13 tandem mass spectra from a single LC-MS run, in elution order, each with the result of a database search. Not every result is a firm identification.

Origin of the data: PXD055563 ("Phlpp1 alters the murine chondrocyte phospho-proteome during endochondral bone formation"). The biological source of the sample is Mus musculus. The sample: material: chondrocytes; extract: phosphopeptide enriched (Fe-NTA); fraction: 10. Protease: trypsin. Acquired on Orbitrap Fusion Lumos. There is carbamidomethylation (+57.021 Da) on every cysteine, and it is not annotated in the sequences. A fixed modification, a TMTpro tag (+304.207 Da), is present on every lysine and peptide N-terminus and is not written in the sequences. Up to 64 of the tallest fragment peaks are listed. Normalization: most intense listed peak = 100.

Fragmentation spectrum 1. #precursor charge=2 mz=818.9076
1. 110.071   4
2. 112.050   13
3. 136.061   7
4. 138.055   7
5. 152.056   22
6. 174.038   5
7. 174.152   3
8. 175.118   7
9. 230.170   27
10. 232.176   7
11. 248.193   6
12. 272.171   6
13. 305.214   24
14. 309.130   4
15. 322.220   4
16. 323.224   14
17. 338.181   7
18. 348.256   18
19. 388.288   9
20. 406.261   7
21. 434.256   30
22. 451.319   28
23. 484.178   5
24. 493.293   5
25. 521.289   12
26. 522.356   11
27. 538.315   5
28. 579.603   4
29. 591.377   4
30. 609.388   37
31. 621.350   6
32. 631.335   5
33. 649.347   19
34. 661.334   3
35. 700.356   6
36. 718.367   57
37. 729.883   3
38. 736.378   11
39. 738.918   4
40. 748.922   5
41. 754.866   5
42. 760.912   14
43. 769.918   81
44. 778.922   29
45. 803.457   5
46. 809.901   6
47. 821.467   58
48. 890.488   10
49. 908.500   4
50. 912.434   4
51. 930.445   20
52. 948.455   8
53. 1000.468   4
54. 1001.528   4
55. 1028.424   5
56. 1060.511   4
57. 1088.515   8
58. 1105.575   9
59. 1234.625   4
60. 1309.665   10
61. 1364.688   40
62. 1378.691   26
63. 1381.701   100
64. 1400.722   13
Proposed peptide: ESQS(ph)PDSAK
Probability correct: 99%
Modifications: phosphorylation on S4; Molecular formula: C53[13C]14H112N13[15N]4O27P; Monoisotopic mass: 1635.8002 Da; Error: +0.3 ppm; Matched intensity: 48%; Cleavages seen: 7 of 8; Order not shown by the fragments: P5-D6
Peak annotations: 305.214 = cleaved tag; 406.261 = a(1); 434.256 = b(1); 451.319 = y(1); 493.293 = a(2); 521.289 = b(2); 522.356 = y(2); 591.377 = y(3)-18; 609.388 = y(3); 621.350 = a(3); 631.335 = b(3)-18; 649.347 = b(3); 718.367 = b(4)-98; 769.918 = prec-98^2; 803.457 = y(5)-18; 809.901 = prec-18^2; 821.467 = y(5); 890.488 = y(6)-98; 930.445 = b(6)-98; 1028.424 = b(6); 1088.515 = b(8)-98; 1105.575 = y(8)-98

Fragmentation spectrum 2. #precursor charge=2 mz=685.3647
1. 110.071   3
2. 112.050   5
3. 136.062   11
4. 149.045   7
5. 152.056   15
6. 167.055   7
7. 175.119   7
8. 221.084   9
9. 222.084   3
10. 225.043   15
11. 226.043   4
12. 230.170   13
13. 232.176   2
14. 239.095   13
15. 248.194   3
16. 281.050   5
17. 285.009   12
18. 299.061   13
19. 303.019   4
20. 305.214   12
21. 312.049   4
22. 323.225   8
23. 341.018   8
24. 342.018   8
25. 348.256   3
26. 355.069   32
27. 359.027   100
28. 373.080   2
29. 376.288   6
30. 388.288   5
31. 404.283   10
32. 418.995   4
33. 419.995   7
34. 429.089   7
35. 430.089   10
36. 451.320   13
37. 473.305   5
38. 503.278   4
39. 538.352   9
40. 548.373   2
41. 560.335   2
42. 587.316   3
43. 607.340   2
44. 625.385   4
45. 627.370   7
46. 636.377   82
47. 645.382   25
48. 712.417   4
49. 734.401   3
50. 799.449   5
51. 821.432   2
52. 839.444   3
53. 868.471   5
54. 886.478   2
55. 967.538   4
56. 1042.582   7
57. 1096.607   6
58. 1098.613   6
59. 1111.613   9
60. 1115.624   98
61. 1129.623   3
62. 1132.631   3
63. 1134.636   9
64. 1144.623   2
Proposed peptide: VS(ph)SSSSK
Probability correct: 98%
Modifications: phosphorylation on S2; Molecular formula: C42[13C]14H99N10[15N]4O22P; Monoisotopic mass: 1368.7147 Da; Error: +0.1 ppm; Matched intensity: 23%; Cleavages seen: 6 of 6; Order not shown by the fragments: none
Peak annotations: 305.214 = cleaved tag; 376.288 = a(1); 404.283 = b(1); 451.320 = y(1); 473.305 = b(2)-98; 538.352 = y(2); 560.335 = b(3)-98; 625.385 = y(3); 636.377 = prec-98^2; 712.417 = y(4); 734.401 = b(5)-98; 799.449 = y(5); 821.432 = b(6)-98; 868.471 = y(6)-98

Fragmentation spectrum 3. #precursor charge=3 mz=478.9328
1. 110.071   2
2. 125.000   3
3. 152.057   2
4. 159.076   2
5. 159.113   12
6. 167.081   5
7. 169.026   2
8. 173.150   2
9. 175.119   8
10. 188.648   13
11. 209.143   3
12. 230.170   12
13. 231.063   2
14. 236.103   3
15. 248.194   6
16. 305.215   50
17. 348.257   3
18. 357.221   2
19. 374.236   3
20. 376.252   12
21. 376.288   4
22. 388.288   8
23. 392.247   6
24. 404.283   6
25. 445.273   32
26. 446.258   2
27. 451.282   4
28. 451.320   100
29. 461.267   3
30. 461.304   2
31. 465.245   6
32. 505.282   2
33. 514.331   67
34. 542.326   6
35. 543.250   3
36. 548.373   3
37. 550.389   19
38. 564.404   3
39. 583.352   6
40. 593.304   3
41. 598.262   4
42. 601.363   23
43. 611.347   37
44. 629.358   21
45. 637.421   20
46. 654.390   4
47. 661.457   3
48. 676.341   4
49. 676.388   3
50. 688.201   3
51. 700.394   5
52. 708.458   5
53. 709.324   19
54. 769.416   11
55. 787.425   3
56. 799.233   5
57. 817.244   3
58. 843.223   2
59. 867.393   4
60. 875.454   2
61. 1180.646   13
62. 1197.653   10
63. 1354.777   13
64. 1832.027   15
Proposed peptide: AS(ph)PSASVK
Probability correct: 99%
Modifications: phosphorylation on S2; Molecular formula: C47[13C]14H106N11[15N]4O21P; Monoisotopic mass: 1433.7776 Da; Error: -0.7 ppm; Matched intensity: 45%; Cleavages seen: 6 of 7; Order not shown by the fragments: P3-S4
Peak annotations: 305.215 = cleaved tag; 348.257 = a(1); 376.252 = b(1); 445.273 = b(2)-98; 451.320 = y(1); 542.326 = b(3)-98; 543.250 = b(2); 550.389 = y(2); 629.358 = b(4)-98; 637.421 = y(3); 700.394 = b(5)-98; 708.458 = y(4); 709.324 = b(4)-18; 787.425 = b(6)-98; 867.393 = b(6)-18

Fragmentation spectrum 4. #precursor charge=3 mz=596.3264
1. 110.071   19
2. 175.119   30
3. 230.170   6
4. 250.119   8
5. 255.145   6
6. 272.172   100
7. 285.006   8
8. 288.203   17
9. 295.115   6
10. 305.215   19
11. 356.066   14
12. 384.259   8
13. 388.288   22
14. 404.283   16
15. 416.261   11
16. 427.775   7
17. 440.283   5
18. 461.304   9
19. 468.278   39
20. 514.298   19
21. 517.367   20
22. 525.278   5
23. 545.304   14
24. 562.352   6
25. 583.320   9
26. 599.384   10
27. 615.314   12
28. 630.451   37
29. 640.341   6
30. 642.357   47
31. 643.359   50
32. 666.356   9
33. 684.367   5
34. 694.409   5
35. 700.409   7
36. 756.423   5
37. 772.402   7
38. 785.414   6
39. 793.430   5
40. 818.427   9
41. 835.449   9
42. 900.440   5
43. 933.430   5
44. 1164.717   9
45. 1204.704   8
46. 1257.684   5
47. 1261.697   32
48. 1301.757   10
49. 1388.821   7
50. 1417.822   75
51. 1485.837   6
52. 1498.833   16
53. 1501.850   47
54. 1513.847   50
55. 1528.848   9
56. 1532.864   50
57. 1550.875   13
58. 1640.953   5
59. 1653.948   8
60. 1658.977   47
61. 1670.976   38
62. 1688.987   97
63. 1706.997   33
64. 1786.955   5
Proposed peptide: VLLHSPGRPSS(ph)PR
Probability correct: 95%
Modifications: phosphorylation on S11; Molecular formula: C69[13C]7H129N22[15N]2O23P; Monoisotopic mass: 1785.9576 Da; Error: -0.1 ppm; Matched intensity: 34%; Cleavages seen: 8 of 12; Order not shown by the fragments: P6-R8, P9-S11
Peak annotations: 110.071 = immonium H; 175.119 = y(1); 255.145 = y(2)-17; 272.172 = y(2); 305.215 = cleaved tag; 384.259 = b(4)^2; 404.283 = b(1); 427.775 = b(5)^2; 517.367 = b(2); 525.278 = y(5)-98; 630.451 = b(3); 643.359 = y(12)-98^2; 835.449 = y(8)-98; 933.430 = y(8); 1164.717 = b(8); 1417.822 = b(11)-98; 1786.955 = prec

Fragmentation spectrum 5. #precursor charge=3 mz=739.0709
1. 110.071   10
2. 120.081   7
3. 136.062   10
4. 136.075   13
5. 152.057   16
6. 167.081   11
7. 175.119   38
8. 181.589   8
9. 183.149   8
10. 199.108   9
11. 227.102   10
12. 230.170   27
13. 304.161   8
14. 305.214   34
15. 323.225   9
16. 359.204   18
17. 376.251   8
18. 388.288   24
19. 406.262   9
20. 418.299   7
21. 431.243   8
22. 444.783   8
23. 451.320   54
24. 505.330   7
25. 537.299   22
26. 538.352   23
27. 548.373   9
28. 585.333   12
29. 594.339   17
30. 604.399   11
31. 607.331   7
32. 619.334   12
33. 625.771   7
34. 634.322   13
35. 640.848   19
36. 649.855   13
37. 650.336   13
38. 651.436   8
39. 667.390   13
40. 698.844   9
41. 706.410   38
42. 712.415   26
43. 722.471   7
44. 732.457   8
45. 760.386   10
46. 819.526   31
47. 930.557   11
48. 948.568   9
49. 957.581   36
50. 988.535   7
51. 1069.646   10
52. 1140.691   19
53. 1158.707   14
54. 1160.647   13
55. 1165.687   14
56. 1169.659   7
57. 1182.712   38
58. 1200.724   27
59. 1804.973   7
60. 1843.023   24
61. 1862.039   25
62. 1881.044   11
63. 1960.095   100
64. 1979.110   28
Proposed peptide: TVVQRS(ph)PDEPALSK
Probability correct: 99%
Modifications: phosphorylation on S6; Molecular formula: C81[13C]14H162N21[15N]4O32P; Monoisotopic mass: 2214.1906 Da; Error: +0.1 ppm; Matched intensity: 33%; Cleavages seen: 12 of 13; Order not shown by the fragments: P7-D8
Peak annotations: 305.214 = cleaved tag; 406.262 = b(1); 444.783 = b(5)^2; 451.320 = y(1); 505.330 = b(2); 538.352 = y(2); 585.333 = b(8)-98^2; 604.399 = b(3); 634.322 = b(8)^2; 649.855 = b(9)-98^2; 651.436 = y(3); 698.844 = b(9)^2; 706.410 = prec-98^3; 722.471 = y(4); 732.457 = b(4); 819.526 = y(5); 930.557 = y(6)-18; 948.568 = y(6); 957.581 = b(6)-98; 1160.647 = y(8); 1169.659 = b(8)-98

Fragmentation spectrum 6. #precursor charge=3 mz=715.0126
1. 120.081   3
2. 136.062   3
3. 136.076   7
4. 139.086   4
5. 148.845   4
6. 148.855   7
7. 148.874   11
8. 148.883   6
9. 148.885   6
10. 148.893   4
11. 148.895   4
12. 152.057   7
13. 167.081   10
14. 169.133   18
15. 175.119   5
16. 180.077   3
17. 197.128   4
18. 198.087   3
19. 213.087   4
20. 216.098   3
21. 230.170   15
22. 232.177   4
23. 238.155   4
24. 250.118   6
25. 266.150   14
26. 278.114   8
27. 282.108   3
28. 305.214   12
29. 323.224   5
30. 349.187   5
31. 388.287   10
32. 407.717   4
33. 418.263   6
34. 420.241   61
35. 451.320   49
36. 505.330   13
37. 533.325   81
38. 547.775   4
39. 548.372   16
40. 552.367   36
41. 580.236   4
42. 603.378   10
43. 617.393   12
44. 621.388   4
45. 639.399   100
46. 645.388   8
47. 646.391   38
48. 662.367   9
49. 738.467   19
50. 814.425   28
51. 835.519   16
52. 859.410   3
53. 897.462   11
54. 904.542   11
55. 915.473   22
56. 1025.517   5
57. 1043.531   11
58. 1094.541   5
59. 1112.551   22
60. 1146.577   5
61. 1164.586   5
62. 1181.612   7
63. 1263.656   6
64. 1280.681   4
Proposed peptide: DIPS(ph)DTQS(ph)PVSTK
Probability correct: 95%
Modifications: phosphorylation on S4 and phosphorylation on S8; Molecular formula: C73[13C]14H147N17[15N]4O36P2; Monoisotopic mass: 2142.0144 Da; Error: +0.7 ppm; Matched intensity: 59%; Cleavages seen: 7 of 12; Order not shown by the fragments: P3-S8
Peak annotations: 169.133 = PV-28 internal; 197.128 = PV internal; 305.214 = cleaved tag; 418.263 = y(5)^2; 420.241 = b(1); 451.320 = y(1); 505.330 = a(2); 533.325 = b(2); 552.367 = y(2); 621.388 = y(3)-18; 639.399 = y(3); 738.467 = y(4); 814.425 = b(5)-98; 835.519 = y(5); 904.542 = y(6)-98; 915.473 = b(6)-98; 1043.531 = b(7)-98

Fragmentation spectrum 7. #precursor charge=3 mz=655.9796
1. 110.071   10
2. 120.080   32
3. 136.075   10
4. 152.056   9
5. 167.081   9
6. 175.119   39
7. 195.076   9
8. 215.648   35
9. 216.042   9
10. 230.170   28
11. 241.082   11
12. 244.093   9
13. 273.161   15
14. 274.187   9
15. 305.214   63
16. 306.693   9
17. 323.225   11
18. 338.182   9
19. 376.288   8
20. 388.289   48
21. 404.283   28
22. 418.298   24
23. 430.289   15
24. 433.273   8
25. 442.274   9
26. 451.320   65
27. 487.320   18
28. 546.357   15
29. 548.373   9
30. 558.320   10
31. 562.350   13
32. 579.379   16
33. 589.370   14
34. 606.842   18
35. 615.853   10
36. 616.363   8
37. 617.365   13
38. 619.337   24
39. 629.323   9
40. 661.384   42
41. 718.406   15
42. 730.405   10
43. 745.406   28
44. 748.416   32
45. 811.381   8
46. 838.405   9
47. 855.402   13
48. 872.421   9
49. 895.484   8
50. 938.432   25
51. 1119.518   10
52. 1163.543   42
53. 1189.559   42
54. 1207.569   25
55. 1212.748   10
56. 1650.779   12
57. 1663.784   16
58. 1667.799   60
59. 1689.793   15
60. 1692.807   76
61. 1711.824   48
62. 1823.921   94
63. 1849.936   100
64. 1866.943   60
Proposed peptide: IQDSFTS(ph)EEDRVR
Probability correct: 80%
Close rivals: IQDSFT(ph)SEEDRVR 15%
The fragments leave the site open.
Peak annotations (first sequence): 120.080 = immonium F; 175.119 = y(1); 215.648 = y(3)^2; 273.161 = y(4)^2; 274.187 = y(2); 305.214 = cleaved tag; 418.298 = b(1); 430.289 = y(3); 546.357 = b(2); 661.384 = b(3); 730.405 = b(4)-18; 748.416 = b(4); 872.421 = y(7)-98; 895.484 = b(5); 1207.569 = y(10)-98

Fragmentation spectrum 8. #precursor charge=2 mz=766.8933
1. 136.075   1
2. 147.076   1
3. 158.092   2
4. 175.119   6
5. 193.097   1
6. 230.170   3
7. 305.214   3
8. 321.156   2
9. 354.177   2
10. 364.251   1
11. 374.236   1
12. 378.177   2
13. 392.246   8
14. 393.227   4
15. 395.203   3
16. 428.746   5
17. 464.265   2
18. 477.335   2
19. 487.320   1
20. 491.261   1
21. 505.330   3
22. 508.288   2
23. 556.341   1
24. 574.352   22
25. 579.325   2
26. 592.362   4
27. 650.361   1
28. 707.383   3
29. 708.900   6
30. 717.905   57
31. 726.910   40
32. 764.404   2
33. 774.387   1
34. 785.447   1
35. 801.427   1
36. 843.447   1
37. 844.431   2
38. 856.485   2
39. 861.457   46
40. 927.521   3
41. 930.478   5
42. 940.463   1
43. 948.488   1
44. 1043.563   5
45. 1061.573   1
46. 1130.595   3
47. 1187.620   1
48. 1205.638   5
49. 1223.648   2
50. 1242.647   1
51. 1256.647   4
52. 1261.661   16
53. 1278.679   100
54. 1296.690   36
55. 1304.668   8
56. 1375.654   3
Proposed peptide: SLS(ph)PGGAALGYR
Probability correct: 98%
Modifications: phosphorylation on S3; Molecular formula: C58[13C]7H107N16[15N]2O22P; Monoisotopic mass: 1531.7720 Da; Error: -0.0 ppm; Matched intensity: 43%; Cleavages seen: 10 of 11; Order not shown by the fragments: G10-Y11
Peak annotations: 136.075 = immonium Y; 158.092 = y(1)-17; 175.119 = y(1); 305.214 = cleaved tag; 321.156 = y(2)-17; 354.177 = PGGAA internal; 364.251 = a(1); 378.177 = y(3)-17; 392.246 = b(1); 395.203 = y(3); 477.335 = a(2); 487.320 = b(2)-18; 491.261 = y(4)-17; 505.330 = b(2); 508.288 = y(4); 574.352 = b(3)-98; 579.325 = y(5); 650.361 = y(6); 707.383 = y(7); 717.905 = prec-98^2; 764.404 = y(8); 785.447 = b(6)-98; 844.431 = y(9)-17; 856.485 = b(7)-98; 861.457 = y(9); 927.521 = b(8)-98; 930.478 = y(10)-98; 1043.563 = y(11)-98

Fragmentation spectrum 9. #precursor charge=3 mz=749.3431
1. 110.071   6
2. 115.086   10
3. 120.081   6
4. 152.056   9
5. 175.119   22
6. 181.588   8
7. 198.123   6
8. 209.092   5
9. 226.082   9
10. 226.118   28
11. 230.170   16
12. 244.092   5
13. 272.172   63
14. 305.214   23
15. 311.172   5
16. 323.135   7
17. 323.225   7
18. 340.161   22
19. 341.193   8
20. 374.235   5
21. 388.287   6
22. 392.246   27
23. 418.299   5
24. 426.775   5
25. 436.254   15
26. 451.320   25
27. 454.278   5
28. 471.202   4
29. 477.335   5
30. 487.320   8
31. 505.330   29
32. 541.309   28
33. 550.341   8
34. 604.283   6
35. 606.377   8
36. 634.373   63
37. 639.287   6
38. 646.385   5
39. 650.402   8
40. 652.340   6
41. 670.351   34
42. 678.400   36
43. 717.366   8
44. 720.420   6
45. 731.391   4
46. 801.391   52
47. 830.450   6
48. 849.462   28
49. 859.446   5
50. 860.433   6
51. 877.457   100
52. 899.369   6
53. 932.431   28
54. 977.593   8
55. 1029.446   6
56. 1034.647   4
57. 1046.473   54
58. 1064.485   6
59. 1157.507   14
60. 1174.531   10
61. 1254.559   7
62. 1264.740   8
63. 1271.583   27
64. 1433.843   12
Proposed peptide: SLENEPQNMMESLS(ph)PR
Probability correct: 99%
Modifications: phosphorylation on S14; Molecular formula: C83[13C]7H150N23[15N]2O35PS2; Monoisotopic mass: 2245.0081 Da; Error: -0.3 ppm; Matched intensity: 71%; Cleavages seen: 8 of 15; Order not shown by the fragments: N4-E5, P6-M9, M10-E11, S12-S14
Peak annotations: 175.119 = y(1); 198.123 = PQ-28 internal; 226.082 = EN-18 internal; 226.118 = PQ internal; 244.092 = EN internal; 272.172 = y(2); 305.214 = cleaved tag; 340.161 = PQN internal; 341.193 = y(3)-98; 392.246 = b(1); 454.278 = y(4)-98; 471.202 = PQNM internal; 477.335 = a(2); 487.320 = b(2)-18; 505.330 = b(2); 541.309 = y(5)-98; 606.377 = a(3); 634.373 = b(3); 639.287 = y(5); 670.351 = y(6)-98; 731.391 = b(4)-17; 801.391 = y(7)-98; 849.462 = a(5); 859.446 = b(5)-18; 860.433 = b(5)-17; 877.457 = b(5); 899.369 = y(7); 932.431 = y(8)-98; 1046.473 = y(9)-98; 1174.531 = y(10)-98; 1271.583 = y(11)-98

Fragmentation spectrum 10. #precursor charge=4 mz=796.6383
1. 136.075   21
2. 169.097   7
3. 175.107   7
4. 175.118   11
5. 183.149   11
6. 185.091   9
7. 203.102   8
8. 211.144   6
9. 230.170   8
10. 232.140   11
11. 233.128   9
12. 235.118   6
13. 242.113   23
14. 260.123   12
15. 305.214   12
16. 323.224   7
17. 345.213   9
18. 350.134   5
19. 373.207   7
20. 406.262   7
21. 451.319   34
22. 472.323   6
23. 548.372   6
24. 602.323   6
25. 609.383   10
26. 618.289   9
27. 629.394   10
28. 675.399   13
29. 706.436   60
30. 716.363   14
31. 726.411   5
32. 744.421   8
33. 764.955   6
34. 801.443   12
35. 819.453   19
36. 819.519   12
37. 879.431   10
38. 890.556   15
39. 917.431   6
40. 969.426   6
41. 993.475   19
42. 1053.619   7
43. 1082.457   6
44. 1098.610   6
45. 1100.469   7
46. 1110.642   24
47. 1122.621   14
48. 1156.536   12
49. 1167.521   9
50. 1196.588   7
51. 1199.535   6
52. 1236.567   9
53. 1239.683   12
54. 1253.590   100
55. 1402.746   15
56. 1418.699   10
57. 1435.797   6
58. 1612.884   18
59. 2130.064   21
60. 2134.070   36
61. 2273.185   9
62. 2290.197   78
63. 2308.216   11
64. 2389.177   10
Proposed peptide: TSS(ph)ISGPLSPAYTGQVPYNYNQLEGR
Probability correct: 40%
Close rivals: TS(ph)SISGPLSPAYTGQVPYNYNQLEGR 35%; TSSIS(ph)GPLSPAYTGQVPYNYNQLEGR 15%
The fragments leave the site open.
Peak annotations (first sequence): 136.075 = immonium Y; 175.118 = y(1); 232.140 = y(2); 242.113 = SGP internal; 305.214 = cleaved tag; 406.262 = b(1); 602.323 = y(5); 618.289 = y(10)-18^2; 675.399 = b(4)-98; 716.363 = y(6); 819.453 = b(6)-98; 879.431 = y(7); 917.431 = b(6); 993.475 = y(8); 1156.536 = y(9); 1196.588 = b(9)-18; 1236.567 = y(10)-17; 1253.590 = y(10)

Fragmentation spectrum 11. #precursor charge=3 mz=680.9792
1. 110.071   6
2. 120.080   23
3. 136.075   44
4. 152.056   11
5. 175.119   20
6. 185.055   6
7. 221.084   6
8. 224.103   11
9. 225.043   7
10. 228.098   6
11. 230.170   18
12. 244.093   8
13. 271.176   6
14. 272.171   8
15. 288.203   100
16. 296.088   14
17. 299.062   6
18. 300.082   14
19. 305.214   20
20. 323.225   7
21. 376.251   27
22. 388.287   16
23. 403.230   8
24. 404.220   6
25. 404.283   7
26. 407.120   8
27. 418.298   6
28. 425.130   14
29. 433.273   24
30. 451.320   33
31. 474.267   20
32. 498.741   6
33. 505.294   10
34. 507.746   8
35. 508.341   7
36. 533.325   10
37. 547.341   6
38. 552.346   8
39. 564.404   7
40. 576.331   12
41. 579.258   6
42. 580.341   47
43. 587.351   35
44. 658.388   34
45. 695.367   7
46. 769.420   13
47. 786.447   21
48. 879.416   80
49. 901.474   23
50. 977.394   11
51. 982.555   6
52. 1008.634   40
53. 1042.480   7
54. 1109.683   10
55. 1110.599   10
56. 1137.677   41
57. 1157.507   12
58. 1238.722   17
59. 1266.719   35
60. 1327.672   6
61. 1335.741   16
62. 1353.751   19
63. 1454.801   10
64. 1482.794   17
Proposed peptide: AGFDS(ph)DYDQALADIR
Probability correct: 99%
Modifications: phosphorylation on S5; Molecular formula: C79[13C]7H131N20[15N]2O33P; Monoisotopic mass: 2039.9162 Da; Error: -0.2 ppm; Matched intensity: 54%; Cleavages seen: 13 of 14; Order not shown by the fragments: S5-D6
Peak annotations: 120.080 = immonium F; 136.075 = immonium Y; 175.119 = y(1); 244.093 = DQ internal; 271.176 = y(2)-17; 288.203 = y(2); 305.214 = cleaved tag; 376.251 = b(1); 403.230 = y(3); 433.273 = b(2); 474.267 = y(4); 552.346 = a(3); 580.341 = b(3); 587.351 = y(5); 658.388 = y(6); 695.367 = b(4); 769.420 = y(7)-17; 786.447 = y(7); 879.416 = b(6)-98; 901.474 = y(8); 977.394 = b(6); 1042.480 = b(7)-98; 1157.507 = b(8)-98

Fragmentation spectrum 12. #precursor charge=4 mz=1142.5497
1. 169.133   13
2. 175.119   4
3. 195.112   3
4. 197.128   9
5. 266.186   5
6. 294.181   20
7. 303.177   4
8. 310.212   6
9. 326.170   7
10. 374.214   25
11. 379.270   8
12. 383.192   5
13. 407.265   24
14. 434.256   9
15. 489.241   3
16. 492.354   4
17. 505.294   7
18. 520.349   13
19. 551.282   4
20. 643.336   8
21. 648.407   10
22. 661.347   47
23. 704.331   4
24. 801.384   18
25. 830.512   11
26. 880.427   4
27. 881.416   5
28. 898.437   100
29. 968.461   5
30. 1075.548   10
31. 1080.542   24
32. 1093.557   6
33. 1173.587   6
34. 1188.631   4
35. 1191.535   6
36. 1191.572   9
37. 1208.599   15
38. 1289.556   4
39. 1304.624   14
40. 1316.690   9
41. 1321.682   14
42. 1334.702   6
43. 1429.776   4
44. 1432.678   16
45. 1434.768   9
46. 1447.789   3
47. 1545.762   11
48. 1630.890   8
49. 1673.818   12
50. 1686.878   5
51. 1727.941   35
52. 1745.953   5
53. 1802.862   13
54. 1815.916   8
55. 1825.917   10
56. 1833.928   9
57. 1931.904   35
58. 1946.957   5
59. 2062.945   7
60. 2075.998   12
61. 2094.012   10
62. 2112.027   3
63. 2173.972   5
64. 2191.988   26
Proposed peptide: EASS(ph)PPTHIQLQEEMEPVEGPAPPVLIQLS(ph)PPNTDAGAR
Probability correct: 65%
Close rivals: EAS(ph)SPPTHIQLQEEMEPVEGPAPPVLIQLS(ph)PPNTDAGAR 30%
The fragments leave the site open.
Peak annotations (first sequence): 169.133 = PV-28 internal; 175.119 = y(1); 195.112 = PP internal; 197.128 = PV internal; 294.181 = PPV internal; 303.177 = y(3); 310.212 = PVL internal; 326.170 = EPV internal; 374.214 = y(4); 383.192 = PVEG internal; 407.265 = PPVL internal; 434.256 = b(1); 489.241 = y(5); 505.294 = b(2); 520.349 = PPVLI internal; 551.282 = PVEGPA internal; 648.407 = PPVLIQ internal; 661.347 = b(4)-98; 704.331 = y(7); 801.384 = y(8); 880.427 = y(9)-18; 881.416 = y(9)-17; 898.437 = y(9); 1080.542 = y(11)-98; 1093.557 = b(8)-98; 1191.535 = b(8); 1208.599 = y(12)-98; 1289.556 = y(12)-17; 1304.624 = b(9); 1321.682 = y(13)-98; 1334.702 = b(10)-98; 1432.678 = b(10); 1434.768 = y(14)-98; 1447.789 = b(11)-98; 1545.762 = b(11); 1630.890 = y(16)-98; 1673.818 = b(12); 1727.941 = y(17)-98; 1802.862 = b(13); 1825.917 = y(17); 1833.928 = b(14)-98; 1931.904 = b(14); 2062.945 = b(15); 2094.012 = b(16)-98; 2173.972 = b(16)-18; 2191.988 = b(16)

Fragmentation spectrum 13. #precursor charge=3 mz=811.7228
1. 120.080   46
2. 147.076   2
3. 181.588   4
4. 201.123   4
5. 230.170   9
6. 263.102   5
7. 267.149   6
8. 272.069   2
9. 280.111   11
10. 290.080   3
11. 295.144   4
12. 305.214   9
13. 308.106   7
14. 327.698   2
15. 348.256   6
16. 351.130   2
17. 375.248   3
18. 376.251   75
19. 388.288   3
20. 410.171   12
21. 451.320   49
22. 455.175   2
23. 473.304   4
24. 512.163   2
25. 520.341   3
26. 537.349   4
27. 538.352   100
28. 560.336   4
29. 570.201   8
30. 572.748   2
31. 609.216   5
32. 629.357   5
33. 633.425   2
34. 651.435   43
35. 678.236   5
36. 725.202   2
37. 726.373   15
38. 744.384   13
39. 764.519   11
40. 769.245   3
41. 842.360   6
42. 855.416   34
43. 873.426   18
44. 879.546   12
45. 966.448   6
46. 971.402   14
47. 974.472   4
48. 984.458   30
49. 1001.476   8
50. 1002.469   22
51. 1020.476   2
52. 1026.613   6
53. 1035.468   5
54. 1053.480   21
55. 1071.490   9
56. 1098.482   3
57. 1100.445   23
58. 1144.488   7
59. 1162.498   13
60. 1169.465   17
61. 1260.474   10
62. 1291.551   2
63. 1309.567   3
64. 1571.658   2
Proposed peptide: APSS(ph)DEECFFDLLSK
Probability correct: 95%
Modifications: phosphorylation on S4; Molecular formula: C92[13C]14H164N19[15N]4O37PS; Monoisotopic mass: 2432.1468 Da; Error: -0.1 ppm; Matched intensity: 73%; Cleavages seen: 13 of 14; Order not shown by the fragments: S4-D5
Peak annotations: 120.080 = immonium F; 201.123 = LS internal; 263.102 = FD internal; 267.149 = FF-28 internal; 272.069 = EC-18 internal; 280.111 = CF-28 internal; 290.080 = EC internal; 295.144 = FF internal; 305.214 = cleaved tag; 308.106 = CF internal; 348.256 = a(1); 376.251 = b(1); 410.171 = FFD internal; 451.320 = y(1); 455.175 = CFF internal; 473.304 = b(2); 520.341 = y(2)-18; 538.352 = y(2); 560.336 = b(3); 570.201 = CFFD internal; 629.357 = b(4)-98; 633.425 = y(3)-18; 651.435 = y(3); 725.202 = PSS(ph)DEE internal; 744.384 = b(5)-98; 764.519 = y(4); 842.360 = b(5); 873.426 = b(6)-98; 879.546 = y(5); 971.402 = b(6); 1002.469 = b(7)-98; 1026.613 = y(6); 1100.445 = b(7); 1162.498 = b(8)-98; 1260.474 = b(8); 1309.567 = b(9)-98; 1571.658 = b(11)-98